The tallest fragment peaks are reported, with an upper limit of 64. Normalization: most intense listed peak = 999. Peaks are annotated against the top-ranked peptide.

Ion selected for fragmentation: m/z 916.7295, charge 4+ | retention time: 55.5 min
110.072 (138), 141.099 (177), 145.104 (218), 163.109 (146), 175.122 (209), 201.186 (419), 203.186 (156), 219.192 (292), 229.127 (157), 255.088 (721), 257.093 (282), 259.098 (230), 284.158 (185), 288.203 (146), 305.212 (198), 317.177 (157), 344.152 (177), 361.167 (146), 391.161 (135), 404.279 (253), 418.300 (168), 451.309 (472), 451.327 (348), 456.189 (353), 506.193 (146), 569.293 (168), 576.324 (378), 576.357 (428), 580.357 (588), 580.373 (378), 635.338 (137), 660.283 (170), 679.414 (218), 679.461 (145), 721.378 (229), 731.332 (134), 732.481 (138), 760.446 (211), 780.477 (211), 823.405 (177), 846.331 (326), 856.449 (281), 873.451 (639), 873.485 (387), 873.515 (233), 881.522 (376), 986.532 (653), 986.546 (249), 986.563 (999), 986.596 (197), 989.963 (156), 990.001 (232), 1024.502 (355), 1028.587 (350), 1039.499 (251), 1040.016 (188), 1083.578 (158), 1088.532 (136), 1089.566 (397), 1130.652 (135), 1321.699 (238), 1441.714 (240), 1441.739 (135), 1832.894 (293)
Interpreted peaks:
mz,ion
305.212,intact tag
391.161,int DFGA
456.189,int PWGD
580.357,y2
635.338,b8++
721.378,b10++
780.477,y4
823.405,b12++
856.449,b5-NH3
873.485,b5
881.522,y5
986.563,b6
990.001,b15++
1028.587,y6
1039.499,b16++
1441.739,b10
First choice: [iTRAQ8plex]-RDPAEIPWGDFGADFVVESSGVFTTVEK[iTRAQ8plex]
Match confidence: highly likely, 90%
Theoretical neutral mass: 3662.8718 Da; Explained intensity: 29%; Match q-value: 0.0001; Precursor neutral mass: 3662.889 Da

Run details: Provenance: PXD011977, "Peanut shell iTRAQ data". The biological source of the sample is Arachis hypogaea. Cleaved with trypsin. The mass spectrometer was TripleTOF 5600.